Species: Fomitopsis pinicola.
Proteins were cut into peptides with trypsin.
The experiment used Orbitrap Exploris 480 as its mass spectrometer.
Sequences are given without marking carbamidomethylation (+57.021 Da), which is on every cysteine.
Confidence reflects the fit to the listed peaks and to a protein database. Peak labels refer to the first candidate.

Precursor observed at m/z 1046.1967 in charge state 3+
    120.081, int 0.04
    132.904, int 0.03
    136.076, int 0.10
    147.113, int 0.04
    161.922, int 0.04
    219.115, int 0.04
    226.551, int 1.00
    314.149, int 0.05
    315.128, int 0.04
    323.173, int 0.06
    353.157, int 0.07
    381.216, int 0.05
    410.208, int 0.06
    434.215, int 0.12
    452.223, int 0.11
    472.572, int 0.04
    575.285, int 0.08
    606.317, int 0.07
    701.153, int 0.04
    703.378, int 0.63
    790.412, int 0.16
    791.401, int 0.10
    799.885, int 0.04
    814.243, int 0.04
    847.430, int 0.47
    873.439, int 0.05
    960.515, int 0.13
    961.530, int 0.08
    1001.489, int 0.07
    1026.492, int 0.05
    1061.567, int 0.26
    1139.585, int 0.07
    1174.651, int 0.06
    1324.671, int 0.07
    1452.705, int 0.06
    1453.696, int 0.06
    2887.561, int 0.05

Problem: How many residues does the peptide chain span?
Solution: 29 residues.

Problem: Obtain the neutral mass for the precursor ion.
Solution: (m/z − 1.00728) × 3 = 3135.568 Da.

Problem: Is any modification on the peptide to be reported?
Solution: No, there is none to report.

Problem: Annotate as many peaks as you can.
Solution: {"120.081": "Imm-F", "136.076": "Imm-Y", "147.113": "y1", "219.115": "internal FA", "323.173": "internal PPQ", "353.157": "b4", "381.216": "y3", "434.215": "b5-H2O", "452.223": "b5", "575.285": "internal PLSNY", "606.317": "y5", "703.378": "y6", "790.412": "y7", "799.885": "b15-NH3++", "847.430": "y8", "960.515": "y9", "1026.492": "b10", "1061.567": "y10", "1139.585": "b11", "1174.651": "y11", "1324.671": "b13", "1452.705": "b14", "1453.696": "b14 13C"}

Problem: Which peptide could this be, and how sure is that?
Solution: {"GGHTVPLSNYLNAQYFAEITLGSPPQSFK": 0.99}